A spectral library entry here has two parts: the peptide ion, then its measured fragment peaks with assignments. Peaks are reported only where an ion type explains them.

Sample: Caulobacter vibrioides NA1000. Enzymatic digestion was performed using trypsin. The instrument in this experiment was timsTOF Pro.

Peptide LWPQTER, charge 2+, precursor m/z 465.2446
231.095 1 internal TE
272.173 9 a2
287.132 4 y2-NH3
300.167 3 b2
304.161 2 y2
307.154 5 y5-NH3^2
315.660 7 y5^2
327.167 4 internal PQT
387.202 3 y3-H2O
405.211 2 y3
456.208 3 internal PQTE
515.265 3 y4-H2O
516.242 3 y4-NH3
533.266 17 y4
612.302 5 y5-H2O
613.291 21 y5-NH3
630.319 100 y5
How sure: 0.95

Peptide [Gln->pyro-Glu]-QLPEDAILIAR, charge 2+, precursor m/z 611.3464
322.178 2 b3
342.129 24 internal PED
359.240 9 y3
413.167 20 internal PEDA
429.201 2 internal EDAI
455.292 3 y4-NH3
472.322 45 y4
566.253 4 b5
585.407 35 y5
609.293 2 a6
619.273 2 b6-H2O
637.279 11 b6
639.424 1 y6-NH3
656.444 16 y6
750.368 3 b7
771.473 32 y7
900.520 21 y8
979.559 17 y9-H2O
997.568 100 y9
How sure: 0.99